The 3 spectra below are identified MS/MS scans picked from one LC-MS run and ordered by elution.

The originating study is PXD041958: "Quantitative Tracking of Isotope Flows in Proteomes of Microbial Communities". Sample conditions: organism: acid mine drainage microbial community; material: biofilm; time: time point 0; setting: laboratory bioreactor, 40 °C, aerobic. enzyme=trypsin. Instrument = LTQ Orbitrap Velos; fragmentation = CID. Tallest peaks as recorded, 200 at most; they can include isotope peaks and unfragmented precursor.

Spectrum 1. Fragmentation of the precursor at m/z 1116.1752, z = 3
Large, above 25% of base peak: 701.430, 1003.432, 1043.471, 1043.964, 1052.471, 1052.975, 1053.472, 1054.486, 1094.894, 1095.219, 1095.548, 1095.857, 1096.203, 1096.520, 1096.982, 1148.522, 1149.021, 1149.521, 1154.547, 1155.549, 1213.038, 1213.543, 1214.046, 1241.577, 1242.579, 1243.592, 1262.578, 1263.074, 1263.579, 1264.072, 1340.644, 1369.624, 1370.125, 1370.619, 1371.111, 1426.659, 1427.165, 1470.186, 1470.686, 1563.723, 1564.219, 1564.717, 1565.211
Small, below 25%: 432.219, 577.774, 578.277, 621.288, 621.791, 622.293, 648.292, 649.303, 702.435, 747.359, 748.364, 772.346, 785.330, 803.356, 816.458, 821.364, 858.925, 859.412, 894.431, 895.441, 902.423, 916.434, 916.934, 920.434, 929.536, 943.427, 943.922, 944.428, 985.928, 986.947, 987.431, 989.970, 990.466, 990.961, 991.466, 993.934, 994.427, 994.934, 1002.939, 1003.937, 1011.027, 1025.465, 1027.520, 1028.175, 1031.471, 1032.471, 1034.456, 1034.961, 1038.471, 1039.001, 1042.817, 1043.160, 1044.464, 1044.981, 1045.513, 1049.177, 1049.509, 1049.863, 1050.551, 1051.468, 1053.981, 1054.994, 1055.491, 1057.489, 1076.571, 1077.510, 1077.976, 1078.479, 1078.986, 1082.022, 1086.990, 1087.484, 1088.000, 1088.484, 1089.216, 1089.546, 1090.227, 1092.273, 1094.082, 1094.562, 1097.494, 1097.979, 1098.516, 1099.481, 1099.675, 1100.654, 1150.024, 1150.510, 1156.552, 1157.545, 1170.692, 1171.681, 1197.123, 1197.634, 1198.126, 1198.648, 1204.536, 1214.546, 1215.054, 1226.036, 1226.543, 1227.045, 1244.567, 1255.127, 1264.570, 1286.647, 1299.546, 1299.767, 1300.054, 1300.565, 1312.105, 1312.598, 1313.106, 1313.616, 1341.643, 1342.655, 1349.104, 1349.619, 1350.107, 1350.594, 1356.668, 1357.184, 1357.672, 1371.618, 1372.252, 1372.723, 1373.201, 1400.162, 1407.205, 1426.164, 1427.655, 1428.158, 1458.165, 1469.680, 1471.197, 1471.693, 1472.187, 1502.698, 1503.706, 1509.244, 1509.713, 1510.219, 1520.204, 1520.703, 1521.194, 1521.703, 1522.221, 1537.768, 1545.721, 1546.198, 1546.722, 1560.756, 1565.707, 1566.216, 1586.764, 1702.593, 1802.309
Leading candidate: SMSTSLDVVEGMQ[Deamidated]FDRGYVSPYFVTDQER picked at isotope +2
Estimated probability: 90%
Intensity explained: 65%
Peak identities: 432.219 -> y3+ +QER, 648.292 -> y5+ +TD, 747.359 -> y6+ +V, 894.431 -> y7+ +F, 1057.489 -> y8+ +Y, 1154.547 -> y9+ +P, 577.774 -> y9++, 1241.577 -> y10+ +S, 621.288 -> y10++, 1340.644 -> y11+ +V, 1503.706 -> y12+ +Y, 858.925 -> y14++ +RG, 916.434 -> y15++ +D, 989.970 -> y16++ +F, 1148.522 -> y19++ +GMQ[Deamidated], 1213.038 -> y20++ +E, 1262.578 -> y21++ +V, 1312.105 -> y22++ +V, 1369.624 -> y23++ +D, 1426.164 -> y24++ +L, 1469.680 -> y25++ +S, 1520.204 -> y26++ +T, 1563.723 -> y27++ +S, 1042.817 -> y27+++, 821.364 -> b8+, 920.434 -> b9+ +V, 1002.939 -> b18++, 1052.471 -> b19++ +V, 1226.036 -> b22++ +SPY, 1349.104 -> b24++ +FV, 772.346 -> y13-NH3++, 1204.536 -> y20-NH3++, 803.356 -> b8-H2O+, 902.423 -> b9-H2O+, 1031.471 -> b10-H2O+, 993.934 -> b18-H2O++, 1043.471 -> b19-H2O++, 1086.990 -> b20-H2O++, 578.277 -> y9++ isotope, 621.791 -> y10++ isotope, 622.293 -> y10++ 2nd isotope, 748.364 -> y6+ isotope, 895.441 -> y7+ isotope, 916.934 -> y15++ isotope, 990.466 -> y16++ isotope, 990.961 -> y16++ 2nd isotope, 991.466 -> y16++ 3rd isotope, 994.427 -> b18-H2O++ isotope, 994.934 -> b18-H2O++ 2nd isotope, 1003.432 -> b18++ isotope, 1003.937 -> b18++ 2nd isotope, 1032.471 -> b10-H2O+ isotope, 1043.160 -> y27+++ isotope, 1043.964 -> b19-H2O++ isotope, 1044.464 -> b19-H2O++ 2nd isotope, 1052.975 -> b19++ isotope, 1053.472 -> b19++ 2nd isotope, 1053.981 -> b19++ 3rd isotope, 1087.484 -> b20-H2O++ isotope, 1149.021 -> y19++ isotope, 1149.521 -> y19++ 2nd isotope, 1150.024 -> y19++ 3rd isotope, 1155.549 -> y9+ isotope, 1156.552 -> y9+ 2nd isotope, 1157.545 -> y9+ 3rd isotope, 1213.543 -> y20++ isotope, 1214.046 -> y20++ 2nd isotope, 1214.546 -> y20++ 3rd isotope, 1226.543 -> b22++ isotope, 1227.045 -> b22++ 2nd isotope, 1242.579 -> y10+ isotope, 1243.592 -> y10+ 2nd isotope, 1263.074 -> y21++ isotope, 1263.579 -> y21++ 2nd isotope, 1264.072 -> y21++ 3rd isotope, 1312.598 -> y22++ isotope, 1313.106 -> y22++ 2nd isotope, 1313.616 -> y22++ 3rd isotope, 1341.643 -> y11+ isotope, 1342.655 -> y11+ 2nd isotope, 1370.125 -> y23++ isotope, 1370.619 -> y23++ 2nd isotope, 1371.111 -> y23++ 3rd isotope, 1426.659 -> y24++ isotope, 1427.165 -> y24++ 2nd isotope, 1427.655 -> y24++ 3rd isotope, 1470.186 -> y25++ isotope, 1470.686 -> y25++ 2nd isotope, 1471.197 -> y25++ 3rd isotope, 1520.703 -> y26++ isotope, 1521.194 -> y26++ 2nd isotope, 1521.703 -> y26++ 3rd isotope, 1564.219 -> y27++ isotope, 1564.717 -> y27++ 2nd isotope, 1565.211 -> y27++ 3rd isotope

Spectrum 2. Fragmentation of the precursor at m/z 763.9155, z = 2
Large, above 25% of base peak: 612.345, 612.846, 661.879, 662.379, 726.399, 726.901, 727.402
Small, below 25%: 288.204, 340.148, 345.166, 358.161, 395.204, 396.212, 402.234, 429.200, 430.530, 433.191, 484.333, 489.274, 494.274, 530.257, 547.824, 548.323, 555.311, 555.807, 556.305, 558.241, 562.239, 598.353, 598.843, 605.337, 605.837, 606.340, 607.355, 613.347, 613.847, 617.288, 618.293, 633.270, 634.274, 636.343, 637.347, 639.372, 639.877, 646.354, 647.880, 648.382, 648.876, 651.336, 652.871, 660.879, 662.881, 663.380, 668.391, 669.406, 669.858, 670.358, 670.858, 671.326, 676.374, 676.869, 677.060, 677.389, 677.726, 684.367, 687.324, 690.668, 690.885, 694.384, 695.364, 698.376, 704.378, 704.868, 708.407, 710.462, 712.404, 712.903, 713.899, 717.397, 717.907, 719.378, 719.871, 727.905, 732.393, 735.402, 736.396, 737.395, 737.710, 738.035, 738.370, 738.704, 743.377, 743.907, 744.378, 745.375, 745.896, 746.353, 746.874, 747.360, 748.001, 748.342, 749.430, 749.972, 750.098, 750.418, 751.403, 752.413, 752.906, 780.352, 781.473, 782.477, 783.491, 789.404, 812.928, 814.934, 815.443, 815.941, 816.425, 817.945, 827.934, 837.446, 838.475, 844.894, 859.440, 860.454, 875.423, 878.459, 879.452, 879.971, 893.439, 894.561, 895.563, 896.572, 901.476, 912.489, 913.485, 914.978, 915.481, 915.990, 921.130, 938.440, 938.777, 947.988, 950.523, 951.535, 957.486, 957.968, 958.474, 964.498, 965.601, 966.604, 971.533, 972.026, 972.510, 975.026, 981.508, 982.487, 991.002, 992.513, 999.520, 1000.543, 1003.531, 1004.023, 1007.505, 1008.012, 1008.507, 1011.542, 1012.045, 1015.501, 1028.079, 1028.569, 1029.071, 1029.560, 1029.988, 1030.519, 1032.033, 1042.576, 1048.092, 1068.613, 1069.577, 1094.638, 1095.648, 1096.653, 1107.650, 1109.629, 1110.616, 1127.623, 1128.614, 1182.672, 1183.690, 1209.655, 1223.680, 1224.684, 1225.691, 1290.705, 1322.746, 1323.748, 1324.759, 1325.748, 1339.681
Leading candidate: MGRPLLIIAEEVEG
Estimated probability: 99%
Intensity explained: 63%
Peak identities: 433.191 -> y4+, 562.239 -> y5+ +E, 633.270 -> y6+ +A, 746.353 -> y7+ +I, 859.440 -> y8+ +I, 972.510 -> y9+ +L, 1182.672 -> y11+ +PL, 345.166 -> b3+ +MGR, 555.311 -> b5+ +PL, 668.391 -> b6+ +L, 781.473 -> b7+ +I, 894.561 -> b8+ +I, 965.601 -> b9+ +A, 1094.638 -> b10+ +E, 547.824 -> b10++, 1223.680 -> b11+ +E, 612.345 -> b11++, 1322.746 -> b12+ +V, 661.879 -> b12++, 726.399 -> b13++ +E, 660.879 -> y12-H2O++, 652.871 -> b12-H2O++, 717.397 -> b13-H2O++, 340.148 -> int EEV-H2O, 358.161 -> int EEV, 429.200 -> int AEEV, 548.323 -> b10++ isotope, 612.846 -> b11++ isotope, 613.347 -> b11++ 2nd isotope, 613.847 -> b11++ 3rd isotope, 634.274 -> y6+ isotope, 662.379 -> b12++ isotope, 662.881 -> b12++ 2nd isotope, 663.380 -> b12++ 3rd isotope, 726.901 -> b13++ isotope, 727.402 -> b13++ 2nd isotope, 727.905 -> b13++ 3rd isotope, 747.360 -> y7+ isotope, 782.477 -> b7+ isotope, 895.563 -> b8+ isotope, 896.572 -> b8+ 2nd isotope, 966.604 -> b9+ isotope, 1095.648 -> b10+ isotope, 1096.653 -> b10+ 2nd isotope, 1224.684 -> b11+ isotope, 1225.691 -> b11+ 2nd isotope, 1323.748 -> b12+ isotope, 1324.759 -> b12+ 2nd isotope

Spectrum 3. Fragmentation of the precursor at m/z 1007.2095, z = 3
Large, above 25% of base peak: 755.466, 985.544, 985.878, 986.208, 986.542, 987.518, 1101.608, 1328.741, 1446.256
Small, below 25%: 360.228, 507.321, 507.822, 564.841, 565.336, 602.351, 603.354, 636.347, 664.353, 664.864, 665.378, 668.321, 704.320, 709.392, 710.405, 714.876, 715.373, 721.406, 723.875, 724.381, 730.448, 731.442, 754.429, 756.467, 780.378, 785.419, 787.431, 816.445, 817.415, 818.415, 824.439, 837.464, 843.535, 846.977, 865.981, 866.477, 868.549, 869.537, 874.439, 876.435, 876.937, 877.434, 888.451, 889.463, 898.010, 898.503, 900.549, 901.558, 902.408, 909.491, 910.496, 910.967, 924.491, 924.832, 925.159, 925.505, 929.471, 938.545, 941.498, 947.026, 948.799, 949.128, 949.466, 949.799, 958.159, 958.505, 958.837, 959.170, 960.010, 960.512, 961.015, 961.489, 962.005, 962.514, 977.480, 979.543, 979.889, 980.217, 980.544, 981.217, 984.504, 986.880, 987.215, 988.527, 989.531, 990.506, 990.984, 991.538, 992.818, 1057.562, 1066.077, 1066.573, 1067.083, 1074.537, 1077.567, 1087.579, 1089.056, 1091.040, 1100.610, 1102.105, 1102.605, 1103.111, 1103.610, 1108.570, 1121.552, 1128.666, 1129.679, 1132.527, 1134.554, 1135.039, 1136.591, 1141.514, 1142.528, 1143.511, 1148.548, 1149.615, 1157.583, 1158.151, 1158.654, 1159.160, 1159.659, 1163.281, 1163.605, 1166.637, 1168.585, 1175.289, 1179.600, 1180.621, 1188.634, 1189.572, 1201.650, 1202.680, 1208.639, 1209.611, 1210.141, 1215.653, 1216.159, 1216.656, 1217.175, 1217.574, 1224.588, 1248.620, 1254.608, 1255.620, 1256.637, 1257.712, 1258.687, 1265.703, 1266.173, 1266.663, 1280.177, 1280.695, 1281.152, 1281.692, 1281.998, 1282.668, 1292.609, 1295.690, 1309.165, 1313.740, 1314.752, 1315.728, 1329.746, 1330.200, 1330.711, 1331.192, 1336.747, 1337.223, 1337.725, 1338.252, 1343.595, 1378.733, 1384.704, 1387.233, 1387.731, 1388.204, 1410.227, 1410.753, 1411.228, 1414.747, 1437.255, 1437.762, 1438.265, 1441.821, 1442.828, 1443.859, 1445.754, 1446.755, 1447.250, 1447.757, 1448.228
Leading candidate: KAM[Oxidation]LEDIAVLTSGTMIAEDLGLKLENVK picked at isotope +1
Estimated probability: 99%
Intensity explained: 58%
Peak identities: 360.228 -> y3+ +NVK, 602.351 -> y5+ +LE, 730.448 -> y6+ +K, 843.535 -> y7+ +L, 900.549 -> y8+ +G, 507.321 -> y9++ +L, 1128.666 -> y10+ +D, 564.841 -> y10++, 1257.712 -> y11+ +E, 1328.741 -> y12+ +A, 664.864 -> y12++, 1441.821 -> y13+ +I, 721.406 -> y13++, 837.464 -> y15++ +TM, 865.981 -> y16++ +G, 909.491 -> y17++ +S, 960.010 -> y18++ +T, 1066.077 -> y20++ +VL, 1101.608 -> y21++ +A, 1158.151 -> y22++ +I, 1215.653 -> y23++ +D, 1280.177 -> y24++ +E, 1336.747 -> y25++ +L, 1410.227 -> y26++ +M[Oxidation], 1445.754 -> y27++ +A, 704.320 -> b6+, 817.415 -> b7+ +I, 888.451 -> b8+ +A, 987.518 -> b9+ +V, 1100.610 -> b10+ +L, 1201.650 -> b11+ +T, 723.875 -> b14++ +SGT, 1265.703 -> b24++, 1330.200 -> b25++ +E, 1387.233 -> b26++ +N, 1057.562 -> y20-NH3++, 1149.615 -> y22-NH3++, 1437.255 -> y27-NH3++, 664.353 -> b13-H2O++, 714.876 -> b14-H2O++, 1136.591 -> b22-NH3++, 1378.733 -> b26-NH3++, 985.544 -> prec-CH4SO+++, 507.822 -> y9++ isotope, 603.354 -> y5+ isotope, 715.373 -> b14-H2O++ isotope, 724.381 -> b14++ isotope, 818.415 -> b7+ isotope, 866.477 -> y16++ isotope, 901.558 -> y8+ isotope, 960.512 -> y18++ isotope, 961.015 -> y18++ 2nd isotope, 985.878 -> prec-CH4SO+++ isotope, 986.208 -> prec-CH4SO+++ 2nd isotope, 986.542 -> prec-CH4SO+++ 3rd isotope, 988.527 -> b9+ isotope, 989.531 -> b9+ 2nd isotope, 1066.573 -> y20++ isotope, 1067.083 -> y20++ 2nd isotope, 1102.105 -> y21++ isotope, 1102.605 -> y21++ 2nd isotope, 1103.111 -> y21++ 3rd isotope, 1129.679 -> y10+ isotope, 1158.654 -> y22++ isotope, 1159.160 -> y22++ 2nd isotope, 1159.659 -> y22++ 3rd isotope, 1216.159 -> y23++ isotope, 1216.656 -> y23++ 2nd isotope, 1329.746 -> y12+ isotope, 1330.711 -> b25++ isotope, 1387.731 -> b26++ isotope, 1437.762 -> y27-NH3++ isotope, 1438.265 -> y27-NH3++ 2nd isotope, 1442.828 -> y13+ isotope, 1446.256 -> y27++ isotope, 1446.755 -> y27++ 2nd isotope, 1447.250 -> y27++ 3rd isotope